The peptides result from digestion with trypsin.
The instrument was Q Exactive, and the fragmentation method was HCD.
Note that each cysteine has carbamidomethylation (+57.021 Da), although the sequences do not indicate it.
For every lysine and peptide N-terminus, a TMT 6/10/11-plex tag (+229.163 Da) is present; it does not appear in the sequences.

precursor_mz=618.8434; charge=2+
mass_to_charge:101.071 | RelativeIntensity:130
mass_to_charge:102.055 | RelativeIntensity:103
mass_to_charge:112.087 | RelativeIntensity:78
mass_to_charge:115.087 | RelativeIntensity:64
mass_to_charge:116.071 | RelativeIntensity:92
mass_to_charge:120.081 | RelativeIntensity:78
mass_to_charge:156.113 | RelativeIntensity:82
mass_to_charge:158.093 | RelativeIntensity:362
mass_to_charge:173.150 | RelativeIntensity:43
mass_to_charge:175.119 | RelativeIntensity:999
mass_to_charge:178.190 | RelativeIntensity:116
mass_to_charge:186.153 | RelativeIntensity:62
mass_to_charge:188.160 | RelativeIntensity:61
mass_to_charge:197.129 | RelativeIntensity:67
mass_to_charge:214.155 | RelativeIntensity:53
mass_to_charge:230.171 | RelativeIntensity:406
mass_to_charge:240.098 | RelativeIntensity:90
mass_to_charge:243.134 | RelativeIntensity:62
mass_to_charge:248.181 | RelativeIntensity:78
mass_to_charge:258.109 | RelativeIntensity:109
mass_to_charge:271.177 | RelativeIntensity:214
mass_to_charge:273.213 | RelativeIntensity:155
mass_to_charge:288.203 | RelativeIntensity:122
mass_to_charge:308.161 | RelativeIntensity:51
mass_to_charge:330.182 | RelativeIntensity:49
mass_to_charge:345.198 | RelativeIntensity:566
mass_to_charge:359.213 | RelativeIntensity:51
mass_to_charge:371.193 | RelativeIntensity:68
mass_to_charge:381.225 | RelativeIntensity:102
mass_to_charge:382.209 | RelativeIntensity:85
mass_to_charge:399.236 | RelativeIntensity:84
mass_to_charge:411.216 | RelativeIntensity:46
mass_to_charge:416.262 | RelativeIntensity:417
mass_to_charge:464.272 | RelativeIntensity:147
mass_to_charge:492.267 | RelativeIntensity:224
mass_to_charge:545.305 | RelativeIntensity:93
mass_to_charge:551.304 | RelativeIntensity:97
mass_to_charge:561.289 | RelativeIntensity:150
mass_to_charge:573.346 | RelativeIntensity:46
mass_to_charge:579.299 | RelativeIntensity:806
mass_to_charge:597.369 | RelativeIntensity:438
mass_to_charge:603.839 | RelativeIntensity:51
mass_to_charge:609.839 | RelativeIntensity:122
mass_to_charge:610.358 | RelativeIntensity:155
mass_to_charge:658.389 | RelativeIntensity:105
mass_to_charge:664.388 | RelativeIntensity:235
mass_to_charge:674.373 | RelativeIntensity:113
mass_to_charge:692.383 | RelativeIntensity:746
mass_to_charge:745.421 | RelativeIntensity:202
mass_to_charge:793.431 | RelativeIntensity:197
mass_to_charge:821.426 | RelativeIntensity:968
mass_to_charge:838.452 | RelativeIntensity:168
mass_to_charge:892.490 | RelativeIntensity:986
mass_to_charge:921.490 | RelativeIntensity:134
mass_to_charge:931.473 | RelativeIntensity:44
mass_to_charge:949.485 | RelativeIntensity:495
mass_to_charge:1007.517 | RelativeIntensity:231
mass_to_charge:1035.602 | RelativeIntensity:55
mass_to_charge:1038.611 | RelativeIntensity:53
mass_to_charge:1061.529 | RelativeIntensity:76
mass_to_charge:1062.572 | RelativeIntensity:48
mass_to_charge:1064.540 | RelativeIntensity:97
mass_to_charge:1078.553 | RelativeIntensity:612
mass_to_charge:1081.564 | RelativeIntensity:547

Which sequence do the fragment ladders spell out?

For the precursor at m/z 618.8434 in charge state 2+, the neutral mass is 1235.672 Da.

y series, C-terminal residue first, counted from water plus a proton (19.018):
y1 175.119: +156.101 = R
y2 288.203: +113.084 = L/I
y3 416.262: +128.059 = Q
y4 545.305: +129.043 = E
y5 658.389: +113.084 = L/I
y6 745.421: +87.032 = S
y7 892.490: +147.069 = F
Between the last y ion and the whole peptide (MH+): 344.19 = D with the terminal +229.16

b ladder, starting at 1.007 for a proton, read from the N-terminus:
b1 345.198: +344.191 = D with the terminal +229.16
b2 492.267: +147.069 = F
b3 579.299: +87.032 = S
b4 692.383: +113.084 = L/I
b5 821.426: +129.043 = E
b6 949.485: +128.059 = Q
b7 1062.572: +113.087 = L/I
Gap between the last b ion and the whole peptide (MH+, less water): 156.10 = R

So the match is DFSLEQLR, and its mass works out to 1235.671 Da. The mass differences alone cannot distinguish L from I.

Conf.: high, 99%
Explained peaks: 175.119 [y1], 288.203 [y2], 416.262 [y3], 545.305 [y4], 658.389 [y5], 745.421 [y6], 892.490 [y7], 345.198 [b1], 492.267 [b2], 579.299 [b3], 692.383 [b4], 821.426 [b5], 949.485 [b6], 1062.572 [b7], 158.093 [y1-NH3], 271.177 [y2-NH3], 399.236 [y3-NH3], 561.289 [b3-H2O], 674.373 [b4-H2O], 931.473 [b6-H2O], 464.272 [a2], 551.304 [a3], 664.388 [a4], 793.431 [a5], 921.490 [a6], 609.839 [parent-H2O^2], 240.098 [int EQ-H2O], 243.134 [int LE], 258.109 [int EQ], 371.193 [int LEQ], 101.071 [imm(Q)], 102.055 [imm(E)], 112.087 [imm(R-NH3)], 120.081 [imm(F)], 230.171 [whole tag]